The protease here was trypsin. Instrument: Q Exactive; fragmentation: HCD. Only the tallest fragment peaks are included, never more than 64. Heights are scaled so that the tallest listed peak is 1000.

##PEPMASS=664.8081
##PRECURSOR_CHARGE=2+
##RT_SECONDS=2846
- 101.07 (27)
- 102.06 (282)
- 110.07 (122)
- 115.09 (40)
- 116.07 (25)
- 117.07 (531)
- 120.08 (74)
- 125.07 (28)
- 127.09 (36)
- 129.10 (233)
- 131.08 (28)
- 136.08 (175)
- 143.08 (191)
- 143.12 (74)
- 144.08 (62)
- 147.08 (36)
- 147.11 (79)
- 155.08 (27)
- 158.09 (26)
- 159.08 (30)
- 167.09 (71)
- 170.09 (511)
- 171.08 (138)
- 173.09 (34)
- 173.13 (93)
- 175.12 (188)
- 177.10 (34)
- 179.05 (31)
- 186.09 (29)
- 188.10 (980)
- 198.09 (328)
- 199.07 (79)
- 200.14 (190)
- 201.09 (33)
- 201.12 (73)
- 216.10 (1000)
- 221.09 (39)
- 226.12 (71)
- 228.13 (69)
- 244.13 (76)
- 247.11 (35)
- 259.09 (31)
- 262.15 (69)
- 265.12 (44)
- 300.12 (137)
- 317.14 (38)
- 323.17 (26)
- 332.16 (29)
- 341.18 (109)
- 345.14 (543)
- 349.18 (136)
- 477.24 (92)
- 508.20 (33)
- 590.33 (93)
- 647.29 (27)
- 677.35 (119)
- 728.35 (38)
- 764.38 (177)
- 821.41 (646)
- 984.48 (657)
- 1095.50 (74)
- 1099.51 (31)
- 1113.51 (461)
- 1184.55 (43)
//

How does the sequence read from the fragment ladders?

The neutral mass calculated from the precursor m/z 664.8081 and charge 2+ is 1327.602 Da.

y series from the C-terminal end, starting value H2O + H+ (19.018):
y1 175.12: +156.10 = R
y2 262.15: +87.03 = S
y3 349.18: +87.03 = S
y4 477.24: +128.06 = Q
y5 590.33: +113.09 = L/I
y6 677.35: +87.02 = S
y7 764.38: +87.03 = S
y8 821.41: +57.03 = G
y9 984.48: +163.07 = Y
y10 1113.51: +129.03 = E
y11 1184.55: +71.04 = A
How far from the last y ion to MH+? 144.06 = S with the terminal +57.02

The b series is read from the N-terminus and starts from a proton (1.007):
b2 216.10: +215.09 = perhaps N + T, or Q + S (order unknown)
b3 345.14: +129.04 = E
b4 508.20: +163.06 = Y

(cam)-SAEYGSSLQSSR is the matched peptide, and its calculated mass is 1327.600 Da. The ladders do not distinguish L from I.

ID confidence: probable, 85%
What each peak is: 101.07 [Q immonium]; 102.06 [E immonium]; 117.07 [a1]; 136.08 [Y immonium]; 158.09 [y1-NH3]; 173.09 [int AE-CO]; 173.13 [int SL-CO]; 175.12 [y1]; 188.10 [a2]; 198.09 [b2-H2O]; 201.09 [int AE]; 201.12 [int SL]; 216.10 [b2]; 221.09 [int YG]; 262.15 [y2]; 317.14 [a3]; 332.16 [y3-NH3]; 345.14 [b3]; 349.18 [y3]; 477.24 [y4]; 508.20 [b4]; 590.33 [y5]; 677.35 [y6]; 764.38 [y7]; 821.41 [y8]; 984.48 [y9]; 1095.50 [y10-H2O]; 1113.51 [y10]; 1184.55 [y11]